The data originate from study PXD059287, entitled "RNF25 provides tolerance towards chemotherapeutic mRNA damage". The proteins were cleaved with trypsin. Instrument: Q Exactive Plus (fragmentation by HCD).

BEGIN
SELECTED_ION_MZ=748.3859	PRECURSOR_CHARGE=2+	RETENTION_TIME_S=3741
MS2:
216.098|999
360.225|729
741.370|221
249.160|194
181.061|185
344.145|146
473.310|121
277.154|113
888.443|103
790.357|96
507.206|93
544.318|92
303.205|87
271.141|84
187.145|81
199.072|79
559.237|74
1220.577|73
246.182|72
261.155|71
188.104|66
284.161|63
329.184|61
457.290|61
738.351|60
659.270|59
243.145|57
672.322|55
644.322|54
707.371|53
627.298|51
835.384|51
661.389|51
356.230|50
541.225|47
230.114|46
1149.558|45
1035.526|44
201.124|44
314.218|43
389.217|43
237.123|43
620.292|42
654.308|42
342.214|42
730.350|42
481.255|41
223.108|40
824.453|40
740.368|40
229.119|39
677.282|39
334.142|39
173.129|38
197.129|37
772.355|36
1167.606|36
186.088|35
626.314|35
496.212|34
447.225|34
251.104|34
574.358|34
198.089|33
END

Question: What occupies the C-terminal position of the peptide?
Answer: Valine (V)

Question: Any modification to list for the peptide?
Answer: Yes; a diglycine remnant of ubiquitin on K11.

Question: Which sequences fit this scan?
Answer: SQIDDLYSTIK[GG]V
Estimated probability: 0.99
Other candidates: none

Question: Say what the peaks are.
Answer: y2+ 360.225, y3+ 473.310, y4+ 574.358, y5+ 661.389, y6+ 824.453, b2+ 216.098, b3+ 329.184, b5+ 559.237, b6+ 672.322, b7+ 835.384, y2-H2O+ 342.214, b2-H2O+ 198.089, b2-NH3+ 199.072, b5-H2O+ 541.225, b6-H2O+ 654.308, a2+ 188.104, a6+ 644.322, int(ID-CO) 201.124, int(YS-CO) 223.108, int(ID) 229.119, int(LY-CO) 249.160, int(YS) 251.104, int(LY) 277.154, int(IDD) 344.145, int(IK[GG]) 356.230, int(DDLY) 507.206

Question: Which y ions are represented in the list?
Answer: y2, y3, y4, y5 and y6.